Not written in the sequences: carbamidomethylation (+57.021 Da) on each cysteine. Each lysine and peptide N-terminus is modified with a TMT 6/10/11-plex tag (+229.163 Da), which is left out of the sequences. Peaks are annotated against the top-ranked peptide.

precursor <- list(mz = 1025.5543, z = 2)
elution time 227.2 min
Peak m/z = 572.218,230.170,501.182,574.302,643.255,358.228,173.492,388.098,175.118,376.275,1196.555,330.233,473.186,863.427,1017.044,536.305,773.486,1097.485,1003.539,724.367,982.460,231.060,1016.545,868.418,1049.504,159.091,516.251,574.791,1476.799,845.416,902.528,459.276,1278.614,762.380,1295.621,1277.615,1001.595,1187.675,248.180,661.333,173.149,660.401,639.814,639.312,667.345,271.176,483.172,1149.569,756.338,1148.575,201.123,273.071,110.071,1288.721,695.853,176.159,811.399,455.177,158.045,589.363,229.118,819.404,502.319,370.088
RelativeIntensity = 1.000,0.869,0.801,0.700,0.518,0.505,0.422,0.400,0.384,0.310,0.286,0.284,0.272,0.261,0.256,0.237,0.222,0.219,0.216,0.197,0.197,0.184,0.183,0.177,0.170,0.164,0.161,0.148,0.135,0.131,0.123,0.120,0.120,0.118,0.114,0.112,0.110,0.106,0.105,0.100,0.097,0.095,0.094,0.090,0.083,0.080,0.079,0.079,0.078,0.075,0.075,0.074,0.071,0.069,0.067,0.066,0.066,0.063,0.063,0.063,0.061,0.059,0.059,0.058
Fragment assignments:
* 159.09 = W immonium
* 175.12 = y1
* 230.17 = whole tag
* 271.18 = y2-NH3
* 330.23 = a1
* 358.23 = b1
* 459.28 = b2
* 574.30 = b3
* 589.36 = y5
* 660.40 = y6
* 661.33 = b4
* 762.38 = b5
* 773.49 = y7
* 845.42 = b6-H2O
* 863.43 = b6
* 902.53 = y8
* 1001.60 = y9
* 1016.55 = prec-H2O²⁺
* 1017.04 = prec-NH3²⁺
* 1049.50 = b7
* 1148.58 = b8
* 1149.57 = b8+i
* 1187.68 = y10
* 1277.62 = b9
* 1278.61 = b9+i
* 1288.72 = y11
* 1476.80 = y13
What it could be:
* QTDSTTWVELATTVIR, probability 99%
Formula: C87[13C]4H149N22[15N]O30; Theoretical neutral mass: 2049.0945 Da; Mass error: -0.2 ppm; Backbone bonds with an ion: 12 of 15; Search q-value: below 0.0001

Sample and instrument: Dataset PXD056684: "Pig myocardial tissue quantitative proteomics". The biological material was derived from Sus scrofa domesticus. Myocardial proteins were digested with trypsin on 30K filters and labelled with TMT10plex. Peptides were separated on a 50 cm C18 nano-column with a 300 min gradient and analysed on an Orbitrap Fusion by DDA with HCD fragmentation. Experimental condition: strain: Large White; material: myocardial tissue. Cleaved with trypsin. Acquisition: HCD on Orbitrap Fusion.